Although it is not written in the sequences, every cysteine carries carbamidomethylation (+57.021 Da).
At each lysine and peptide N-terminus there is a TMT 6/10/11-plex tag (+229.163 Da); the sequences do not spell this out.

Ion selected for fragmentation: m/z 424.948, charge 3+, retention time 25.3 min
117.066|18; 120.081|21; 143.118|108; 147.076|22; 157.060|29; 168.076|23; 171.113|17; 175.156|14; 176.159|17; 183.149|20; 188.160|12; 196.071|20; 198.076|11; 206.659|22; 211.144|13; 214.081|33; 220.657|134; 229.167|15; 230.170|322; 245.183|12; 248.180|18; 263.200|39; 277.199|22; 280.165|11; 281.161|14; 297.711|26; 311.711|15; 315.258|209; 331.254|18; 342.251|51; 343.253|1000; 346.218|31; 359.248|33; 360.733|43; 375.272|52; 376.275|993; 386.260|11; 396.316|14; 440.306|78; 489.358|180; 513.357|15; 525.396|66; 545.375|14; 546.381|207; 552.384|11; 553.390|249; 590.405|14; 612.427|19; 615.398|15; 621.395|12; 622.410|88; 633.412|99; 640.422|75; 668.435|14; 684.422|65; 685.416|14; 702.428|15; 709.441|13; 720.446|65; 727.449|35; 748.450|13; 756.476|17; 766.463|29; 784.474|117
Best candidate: IPLSSGIK
Confidence: almost certain, 99%
Other candidates: -
Mods: only the fixed ones; Molecular formula: C53[13C]8H107N11[15N]2O15; Explained intensity: 82%; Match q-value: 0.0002; Protein's organism: Gallus gallus; Precursor neutral mass: 1271.822 Da; Residues whose order the peaks leave open: none
Identified fragments: 343.253 (b1), 376.275 (y1), 230.170 (tag ion), 553.390 (b3), 315.258 (a1), 546.381 (y3), 489.358 (y2), 784.474 (b6), 143.118 (int. GI-CO), 633.412 (y4), 622.410 (b4-H2O), 440.306 (b2), 640.422 (b4), 525.396 (a3), 720.446 (y5), 727.449 (b5), 359.248 (y1-NH3), 766.463 (b6-H2O), 183.149 (int. PL-CO), 612.427 (a4), 171.113 (int. GI), 756.476 (a6), 615.398 (y4-H2O), 702.428 (y5-H2O), 211.144 (int. PL), 709.441 (b5-H2O), 245.183 (y2 2+)

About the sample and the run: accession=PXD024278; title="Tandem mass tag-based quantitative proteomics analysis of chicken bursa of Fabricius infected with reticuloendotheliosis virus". Taxonomy: Gallus gallus. Sample conditions: strain: specific-pathogen-free chicken; material: bursa of Fabricius; fraction: 5. The proteins were cleaved with trypsin. How were the spectra acquired? On Q Exactive Plus, using HCD.